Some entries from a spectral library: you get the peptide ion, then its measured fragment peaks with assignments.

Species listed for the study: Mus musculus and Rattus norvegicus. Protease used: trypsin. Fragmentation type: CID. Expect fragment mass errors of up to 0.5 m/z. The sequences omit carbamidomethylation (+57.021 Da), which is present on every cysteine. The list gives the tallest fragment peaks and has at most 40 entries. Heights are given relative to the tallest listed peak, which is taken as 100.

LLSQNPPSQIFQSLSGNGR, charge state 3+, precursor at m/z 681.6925
403.18	55	y4
465.85	9	?
474.28	8	b9-H2O++ or y9-H2O++
490.25	100	y5
491.23	16	y5 isotope
538.24	8	b5-H2O
539.53	20	?
540.36	10	?
556.30	52	b5
557.29	9	b5 isotope
600.65	7	?
603.34	28	y6
604.33	11	y6 isotope
636.61	8	?
646.97	7	?
655.07	22	?
690.37	31	y7
691.31	7	y7 isotope
703.91	11	?
712.11	52	b13-H2O++
721.07	38	b13++
727.03	8	?
735.60	26	y14-H2O++
744.49	86	y14++
745.58	8	?
768.59	65	b14-H2O++
777.71	16	b14++
792.72	10	?
798.40	21	?
800.46	8	y8-H2O
801.41	14	y15++ or y8-NH3
812.60	15	?
818.37	26	y8
819.29	11	y8 isotope
821.20	58	b15++
899.98	7	y17-H2O++
948.48	7	?
965.52	21	y9 or b9
966.56	7	?
1078.59	18	y10 or b10
Reliability: near certain